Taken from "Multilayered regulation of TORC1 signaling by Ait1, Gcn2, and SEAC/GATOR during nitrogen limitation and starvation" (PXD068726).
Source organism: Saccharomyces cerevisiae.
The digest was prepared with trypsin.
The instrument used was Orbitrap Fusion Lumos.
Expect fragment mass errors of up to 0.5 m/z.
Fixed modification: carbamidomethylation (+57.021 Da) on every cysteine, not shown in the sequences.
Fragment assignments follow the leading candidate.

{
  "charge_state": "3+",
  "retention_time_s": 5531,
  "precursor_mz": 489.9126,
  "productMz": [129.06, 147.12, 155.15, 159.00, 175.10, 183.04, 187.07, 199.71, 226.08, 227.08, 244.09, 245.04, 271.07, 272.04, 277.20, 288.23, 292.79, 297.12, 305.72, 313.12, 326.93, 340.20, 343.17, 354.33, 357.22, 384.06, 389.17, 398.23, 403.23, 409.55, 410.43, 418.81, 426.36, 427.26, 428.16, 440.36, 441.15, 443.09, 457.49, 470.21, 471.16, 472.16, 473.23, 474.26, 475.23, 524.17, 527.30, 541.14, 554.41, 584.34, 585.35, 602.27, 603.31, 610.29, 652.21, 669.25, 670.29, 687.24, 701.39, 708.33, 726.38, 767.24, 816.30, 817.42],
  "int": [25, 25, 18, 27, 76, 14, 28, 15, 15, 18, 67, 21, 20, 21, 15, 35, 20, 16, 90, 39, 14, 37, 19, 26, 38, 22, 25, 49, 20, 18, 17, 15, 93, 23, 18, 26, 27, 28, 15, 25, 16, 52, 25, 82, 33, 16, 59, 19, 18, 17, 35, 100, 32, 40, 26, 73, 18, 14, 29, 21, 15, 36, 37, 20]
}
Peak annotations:
- a1, 129.06
- imm. W, 159.00
- y1, 175.10
- b2-H2O, 226.08
- b2-NH3, 227.08
- b2, 244.09
- y2, 288.23
- b3-H3PO4, 313.12
- b5++, 326.93
- b6++, 384.06
- prec-H3PO4+++, 457.49
- y3, 474.26
- y3 iso1, 475.23
- b4, 524.17
- y4-H2O, 584.34
- y4, 602.27
- y4 iso1, 603.31
- b5, 652.21
- y5, 701.39
- b6, 767.24
- y6, 816.30
- y6 iso1, 817.42
Leading candidate: RSS(ph)IQDVQWIR (85%) or RS(ph)SIQDVQWIR (15%)
The fragments leave the site open.
Monoisotopic mass: 1466.7031 Da
Share of listed intensity explained: 39%
Bonds covered: 8 of 10
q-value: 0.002
Protein's organism: Saccharomyces cerevisiae
Precursor neutral mass: 1466.716 Da
Order not shown by the fragments: R1-S2, S3-I4